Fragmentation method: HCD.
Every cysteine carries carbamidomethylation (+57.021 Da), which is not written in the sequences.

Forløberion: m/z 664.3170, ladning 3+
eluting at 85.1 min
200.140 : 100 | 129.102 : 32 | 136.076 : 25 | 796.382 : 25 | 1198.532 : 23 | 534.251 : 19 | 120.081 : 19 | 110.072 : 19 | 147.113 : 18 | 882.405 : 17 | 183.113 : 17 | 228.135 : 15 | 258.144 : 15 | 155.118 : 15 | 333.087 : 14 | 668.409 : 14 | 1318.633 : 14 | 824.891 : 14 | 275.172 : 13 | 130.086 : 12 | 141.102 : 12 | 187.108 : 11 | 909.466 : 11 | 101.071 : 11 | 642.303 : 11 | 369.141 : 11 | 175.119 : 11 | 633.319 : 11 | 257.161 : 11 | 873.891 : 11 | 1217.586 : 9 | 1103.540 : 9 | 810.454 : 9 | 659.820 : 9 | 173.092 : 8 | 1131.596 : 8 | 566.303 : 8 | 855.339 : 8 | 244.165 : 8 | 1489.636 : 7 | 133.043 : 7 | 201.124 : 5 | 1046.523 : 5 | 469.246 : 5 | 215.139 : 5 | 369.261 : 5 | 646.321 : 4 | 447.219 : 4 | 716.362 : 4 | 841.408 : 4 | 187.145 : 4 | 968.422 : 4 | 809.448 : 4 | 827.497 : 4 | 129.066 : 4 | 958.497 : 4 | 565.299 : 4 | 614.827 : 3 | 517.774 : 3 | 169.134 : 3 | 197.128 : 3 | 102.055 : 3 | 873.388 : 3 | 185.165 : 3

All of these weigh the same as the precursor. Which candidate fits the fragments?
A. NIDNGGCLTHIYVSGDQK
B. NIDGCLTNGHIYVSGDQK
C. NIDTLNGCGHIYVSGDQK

B: NIDGCLTNGHIYVSGDQK. Ion matches (b and y): 11 for A, 16 for B and 12 for C.

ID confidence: 99%
Assignments: 147.113 is y1; 275.172 is y2; 447.219 is y4; 534.251 is y5; 633.319 is y6; 796.382 is y7; 909.466 is y8; 1046.523 is y9; 1103.540 is y10; 1217.586 is y11; 1318.633 is y12; 659.820 is y12++; 716.362 is y13++; 824.891 is y15++; 882.405 is y16++; 228.135 is b2; 129.102 is y1-H2O; 130.086 is y1-NH3; 257.161 is y2-H2O; 258.144 is y2-NH3; 873.388 is y16-H2O++; 873.891 is y16-NH3++; 200.140 is a2; 187.108 is int VS; 187.145 is int LT-CO; 197.128 is int LT-H2O; 215.139 is int LT; 333.087 is int DGC; 101.071 is Q immonium; 110.072 is H immonium; 133.043 is C(cam) immonium; 136.076 is Y immonium